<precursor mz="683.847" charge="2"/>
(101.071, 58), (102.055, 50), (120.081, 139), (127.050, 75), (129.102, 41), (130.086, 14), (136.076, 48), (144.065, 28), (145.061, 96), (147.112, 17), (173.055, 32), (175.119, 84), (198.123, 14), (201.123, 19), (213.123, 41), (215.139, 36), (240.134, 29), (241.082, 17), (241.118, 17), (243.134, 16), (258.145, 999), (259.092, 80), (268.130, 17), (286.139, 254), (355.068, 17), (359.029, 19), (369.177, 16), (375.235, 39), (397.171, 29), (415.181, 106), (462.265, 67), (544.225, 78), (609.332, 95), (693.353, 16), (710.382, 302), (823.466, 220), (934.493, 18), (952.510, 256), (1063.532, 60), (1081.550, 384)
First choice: [Carbamidomethyl]-DLEEITFSSLR
Estimated confidence: 65%
Competing matches: D[Carbamidomethyl]LEEITFSSLR 20%
The site of the modification is ambiguous.
Protein's organism: Helicobacter pylori
Ion assignments, taking the likeliest candidate:
(101.071, 58) [none], (102.055, 50) [immonium E], (120.081, 139) [immonium F], (127.050, 75) [none], (129.102, 41) [none], (130.086, 14) [none], (136.076, 48) [none], (144.065, 28) [none], (145.061, 96) [a1], (147.112, 17) [none], (173.055, 32) [b1], (175.119, 84) [y1], (198.123, 14) [none], (201.123, 19) [internal SL], (213.123, 41) [none], (215.139, 36) [internal IT], (240.134, 29) [none], (241.082, 17) [internal EE-H2O], (241.118, 17) [none], (243.134, 16) [internal LE], (258.145, 999) [a2], (259.092, 80) [internal EE], (268.130, 17) [b2-H2O], (286.139, 254) [b2], (355.068, 17) [none], (359.029, 19) [none], (369.177, 16) [none], (375.235, 39) [y3], (397.171, 29) [b3-H2O], (415.181, 106) [b3], (462.265, 67) [y4], (544.225, 78) [b4], (609.332, 95) [y5], (693.353, 16) [y6-NH3], (710.382, 302) [y6], (823.466, 220) [y7], (934.493, 18) [y8-H2O], (952.510, 256) [y8], (1063.532, 60) [y9-H2O], (1081.550, 384) [y9]

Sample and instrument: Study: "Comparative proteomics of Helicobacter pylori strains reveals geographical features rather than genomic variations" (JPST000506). Conditions of this sample: organism: Helicobacter pylori. Digestion enzyme: trypsin.